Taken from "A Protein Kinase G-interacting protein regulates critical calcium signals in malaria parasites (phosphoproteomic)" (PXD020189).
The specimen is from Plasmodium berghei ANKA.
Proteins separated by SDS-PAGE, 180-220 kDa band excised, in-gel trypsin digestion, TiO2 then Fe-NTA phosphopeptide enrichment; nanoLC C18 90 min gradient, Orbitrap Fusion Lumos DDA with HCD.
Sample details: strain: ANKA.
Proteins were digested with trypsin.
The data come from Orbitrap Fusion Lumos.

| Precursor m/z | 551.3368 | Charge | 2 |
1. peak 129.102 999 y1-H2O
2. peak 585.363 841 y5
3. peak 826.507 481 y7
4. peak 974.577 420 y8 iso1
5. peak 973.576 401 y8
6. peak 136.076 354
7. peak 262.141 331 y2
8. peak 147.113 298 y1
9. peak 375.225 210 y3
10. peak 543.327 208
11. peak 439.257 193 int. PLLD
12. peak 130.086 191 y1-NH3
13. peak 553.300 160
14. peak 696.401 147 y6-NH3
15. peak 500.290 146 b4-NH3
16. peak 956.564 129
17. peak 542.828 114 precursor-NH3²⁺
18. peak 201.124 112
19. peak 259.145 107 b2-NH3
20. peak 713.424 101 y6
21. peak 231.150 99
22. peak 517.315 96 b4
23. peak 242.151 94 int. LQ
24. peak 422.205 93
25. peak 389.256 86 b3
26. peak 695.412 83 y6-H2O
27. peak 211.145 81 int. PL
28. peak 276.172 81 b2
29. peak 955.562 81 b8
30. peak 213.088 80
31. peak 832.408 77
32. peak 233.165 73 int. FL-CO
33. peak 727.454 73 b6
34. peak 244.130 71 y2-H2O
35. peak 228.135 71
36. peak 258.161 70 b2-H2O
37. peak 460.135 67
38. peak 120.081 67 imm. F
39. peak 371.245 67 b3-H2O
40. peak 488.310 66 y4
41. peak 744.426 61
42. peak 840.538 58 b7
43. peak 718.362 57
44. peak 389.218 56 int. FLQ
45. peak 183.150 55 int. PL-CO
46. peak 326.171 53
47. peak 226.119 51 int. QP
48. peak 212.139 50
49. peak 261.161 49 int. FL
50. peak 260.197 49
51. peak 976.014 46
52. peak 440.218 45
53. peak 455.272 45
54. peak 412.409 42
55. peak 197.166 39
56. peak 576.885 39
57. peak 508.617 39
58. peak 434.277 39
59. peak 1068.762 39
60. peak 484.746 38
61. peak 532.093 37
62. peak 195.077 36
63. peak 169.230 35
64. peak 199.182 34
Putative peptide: KFLQPLLDK - very strong
Formula: C53H88N12O13
Calculated mass: 1100.6594 Da
Cleavages seen: 8 of 8
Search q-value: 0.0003
Taxon: Plasmodium berghei
Order not fixed by the main ion series: none